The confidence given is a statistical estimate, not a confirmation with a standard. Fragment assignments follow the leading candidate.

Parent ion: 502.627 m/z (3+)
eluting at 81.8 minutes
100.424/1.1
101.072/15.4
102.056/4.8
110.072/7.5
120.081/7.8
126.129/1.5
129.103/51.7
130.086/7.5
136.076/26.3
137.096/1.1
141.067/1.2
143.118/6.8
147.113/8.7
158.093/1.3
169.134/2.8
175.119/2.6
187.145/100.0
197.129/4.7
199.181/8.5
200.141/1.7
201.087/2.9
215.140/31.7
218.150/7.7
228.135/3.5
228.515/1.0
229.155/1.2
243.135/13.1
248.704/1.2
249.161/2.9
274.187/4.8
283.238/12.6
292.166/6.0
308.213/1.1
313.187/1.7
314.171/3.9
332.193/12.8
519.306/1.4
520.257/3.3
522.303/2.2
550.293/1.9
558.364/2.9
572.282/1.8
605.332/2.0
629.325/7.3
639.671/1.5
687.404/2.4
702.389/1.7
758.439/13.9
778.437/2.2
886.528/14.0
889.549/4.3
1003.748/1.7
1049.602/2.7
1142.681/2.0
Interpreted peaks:
147.113,y1
218.150,y2
332.193,y3
558.364,y5
687.404,y6
758.439,y7
886.528,y8
1049.602,y9
215.140,b2
129.103,y1-18
130.086,y1-17
200.141,y2-18
197.129,b2-18
187.145,a2
201.087,internal AE
228.135,internal LN
243.135,internal IE
292.166,internal YK
314.171,internal AEI
102.056,imm E
136.076,imm Y
Match: TIELYKAEILNAK (firm)
PTMs: none | Monoisotopic mass: 1504.8501 Da | Intensity explained: 73% | Bond coverage: 9 of 12 | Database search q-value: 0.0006 | Protein match: Phosphoglycerate kinase (pgk, A0AA87NM70) | Location: 322-334 | Precursor neutral mass: 1504.859 Da

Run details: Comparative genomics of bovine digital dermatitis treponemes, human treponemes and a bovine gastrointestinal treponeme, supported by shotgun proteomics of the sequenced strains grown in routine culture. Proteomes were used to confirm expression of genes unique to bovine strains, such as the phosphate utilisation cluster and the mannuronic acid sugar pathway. Recorded for this sample: organism: Treponema sp. T19; material: cell pellet. The protease used was trypsin. The data come from Q Exactive.